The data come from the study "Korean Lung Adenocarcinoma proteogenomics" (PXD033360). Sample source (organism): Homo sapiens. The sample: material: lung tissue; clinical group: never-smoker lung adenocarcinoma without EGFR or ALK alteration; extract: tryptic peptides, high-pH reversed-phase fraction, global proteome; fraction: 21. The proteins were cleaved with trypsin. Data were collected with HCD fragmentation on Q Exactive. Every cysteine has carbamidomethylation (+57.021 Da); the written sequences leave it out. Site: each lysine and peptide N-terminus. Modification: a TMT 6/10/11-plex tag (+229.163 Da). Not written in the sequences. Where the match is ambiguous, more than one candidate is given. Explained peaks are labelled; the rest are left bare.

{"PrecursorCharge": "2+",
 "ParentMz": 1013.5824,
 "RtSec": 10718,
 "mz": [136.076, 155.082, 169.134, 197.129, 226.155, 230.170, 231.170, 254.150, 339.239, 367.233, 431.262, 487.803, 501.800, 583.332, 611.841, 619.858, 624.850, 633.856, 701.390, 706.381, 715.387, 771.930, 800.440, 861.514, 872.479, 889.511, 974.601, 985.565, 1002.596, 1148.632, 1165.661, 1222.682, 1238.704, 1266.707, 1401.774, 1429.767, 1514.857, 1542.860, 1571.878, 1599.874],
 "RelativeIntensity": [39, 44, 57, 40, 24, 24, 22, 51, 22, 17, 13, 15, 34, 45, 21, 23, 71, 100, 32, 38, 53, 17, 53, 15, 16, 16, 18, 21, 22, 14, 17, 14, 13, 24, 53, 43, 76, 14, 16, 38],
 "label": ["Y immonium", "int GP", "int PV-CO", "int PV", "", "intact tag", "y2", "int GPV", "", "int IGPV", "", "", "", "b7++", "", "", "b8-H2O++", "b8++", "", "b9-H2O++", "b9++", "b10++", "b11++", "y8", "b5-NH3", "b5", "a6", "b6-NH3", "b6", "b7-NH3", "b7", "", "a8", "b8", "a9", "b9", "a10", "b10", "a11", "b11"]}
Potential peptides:
1. FRENLIYTYIGPVLV (very strong, 99%)
Modifications: only the fixed ones
Molecular formula: C95[13C]4H153N20[15N]O24
Calculated mass: 2025.1502 Da
Error: +0.0 ppm
Bonds covered: 8 of 14
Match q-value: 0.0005
Protein match: Unconventional myosin-Ic (MYO1C, O00159)
Precursor neutral mass: 2025.150 Da